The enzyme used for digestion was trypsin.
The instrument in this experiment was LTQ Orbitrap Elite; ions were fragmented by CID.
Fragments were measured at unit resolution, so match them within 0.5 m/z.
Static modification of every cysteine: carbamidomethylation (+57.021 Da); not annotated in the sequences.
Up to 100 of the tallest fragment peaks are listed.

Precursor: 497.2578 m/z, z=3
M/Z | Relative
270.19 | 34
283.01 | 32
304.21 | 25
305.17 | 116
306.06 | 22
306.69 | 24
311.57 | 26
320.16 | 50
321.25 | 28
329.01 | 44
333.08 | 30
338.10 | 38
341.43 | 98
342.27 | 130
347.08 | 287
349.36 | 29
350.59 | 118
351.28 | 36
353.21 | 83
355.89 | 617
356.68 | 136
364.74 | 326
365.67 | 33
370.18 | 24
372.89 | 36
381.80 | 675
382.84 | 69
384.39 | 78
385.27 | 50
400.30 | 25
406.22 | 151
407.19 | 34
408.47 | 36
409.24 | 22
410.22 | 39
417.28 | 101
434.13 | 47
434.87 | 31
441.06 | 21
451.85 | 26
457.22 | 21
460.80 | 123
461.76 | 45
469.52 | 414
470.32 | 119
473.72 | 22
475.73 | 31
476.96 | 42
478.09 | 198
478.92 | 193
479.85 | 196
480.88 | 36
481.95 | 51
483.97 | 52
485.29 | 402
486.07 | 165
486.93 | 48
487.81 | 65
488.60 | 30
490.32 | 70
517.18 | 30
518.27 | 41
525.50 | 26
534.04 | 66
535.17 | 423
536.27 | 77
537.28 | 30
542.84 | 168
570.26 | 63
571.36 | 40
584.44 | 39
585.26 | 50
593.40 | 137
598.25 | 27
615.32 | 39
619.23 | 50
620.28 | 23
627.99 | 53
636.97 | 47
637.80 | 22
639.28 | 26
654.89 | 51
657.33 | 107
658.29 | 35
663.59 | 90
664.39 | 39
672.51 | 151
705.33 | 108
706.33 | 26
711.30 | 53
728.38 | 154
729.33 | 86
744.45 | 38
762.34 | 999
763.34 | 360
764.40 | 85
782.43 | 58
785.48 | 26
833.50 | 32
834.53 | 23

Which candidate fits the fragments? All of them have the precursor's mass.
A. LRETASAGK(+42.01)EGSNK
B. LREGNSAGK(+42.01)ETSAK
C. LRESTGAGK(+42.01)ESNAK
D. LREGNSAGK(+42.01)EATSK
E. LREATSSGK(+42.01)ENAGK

Select B (LREGNSAGK(+42.01)ETSAK). Count the b and y ions that match: 10 for A, 22 for B, 6 for C, 19 for D and 8 for E.

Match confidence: firm, 99%
Labelled peaks:
m/z 270.19: b2
m/z 305.17: y3
m/z 353.21: y6++
m/z 355.89: b7-H2O++
m/z 364.74: b7++ or y11+++
m/z 381.80: y7++
m/z 406.22: y4
m/z 407.19: y4 M+1
m/z 417.28: y8++
m/z 460.80: y9++
m/z 478.09: b9++
m/z 535.17: y5
m/z 536.27: y5 M+1
m/z 542.84: b10++
m/z 570.26: b5
m/z 593.40: b11++
m/z 657.33: b6
m/z 658.29: b6 M+1
m/z 672.51: b13++
m/z 705.33: y6
m/z 706.33: y6 M+1
m/z 728.38: b7
m/z 729.33: b7 M+1
m/z 762.34: y7
m/z 763.34: y7 M+1
m/z 833.50: y8